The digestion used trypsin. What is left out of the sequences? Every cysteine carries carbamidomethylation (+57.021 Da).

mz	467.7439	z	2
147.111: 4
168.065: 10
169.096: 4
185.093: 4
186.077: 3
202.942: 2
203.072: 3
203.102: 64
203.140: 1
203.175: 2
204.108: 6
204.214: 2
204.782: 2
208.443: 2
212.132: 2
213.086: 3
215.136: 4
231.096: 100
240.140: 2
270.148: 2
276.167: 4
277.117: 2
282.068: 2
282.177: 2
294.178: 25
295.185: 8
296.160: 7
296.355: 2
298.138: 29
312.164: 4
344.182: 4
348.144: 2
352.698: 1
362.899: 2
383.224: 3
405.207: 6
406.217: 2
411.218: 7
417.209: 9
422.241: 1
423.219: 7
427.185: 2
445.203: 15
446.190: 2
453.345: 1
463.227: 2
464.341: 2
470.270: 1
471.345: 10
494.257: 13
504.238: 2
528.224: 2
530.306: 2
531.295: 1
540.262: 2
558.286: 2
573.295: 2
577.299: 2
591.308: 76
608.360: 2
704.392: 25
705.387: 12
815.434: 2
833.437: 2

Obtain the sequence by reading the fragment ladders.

For the precursor at m/z 467.7439 in charge state 2+, the neutral mass is 933.473 Da.

The y ions, taken from the C-terminus, build up from water plus a proton (19.018):
y1 147.111: +128.093 = K
y2 294.178: +147.067 = F
y3 423.219: +129.041 = E
y4 494.257: +71.038 = A
y5 591.308: +97.051 = P
y6 704.392: +113.084 = L/I
y7 833.437: +129.045 = E
Difference between MH+ and the last y ion: 101.04 = T

Reading the b ions from the N-terminus, with a proton (1.007) as the start:
b2 231.096: +230.089 = a gap consistent with E + T
b3 344.182: +113.086 = L/I

Answer: the peptide is TELPAEFK, with calculated mass 933.481 Da. The steps do not tell L from I, so the letters chosen there are not shown by the ladders.

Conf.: very strong
Matched peaks:
* 147.111 = y1
* 169.096 = int(PA)
* 203.102 = a2
* 213.086 = b2-H2O
* 231.096 = b2
* 276.167 = y2-H2O
* 277.117 = int(EF)
* 282.177 = int(LPA)
* 294.178 = y2
* 296.160 = y5++
* 298.138 = int(PAE)
* 344.182 = b3
* 352.698 = y6++
* 405.207 = y3-H2O
* 411.218 = int(ELPA)
* 423.219 = y3
* 445.203 = int(PAEF)
* 494.257 = y4
* 573.295 = y5-H2O
* 591.308 = y5
* 704.392 = y6
* 815.434 = y7-H2O
* 833.437 = y7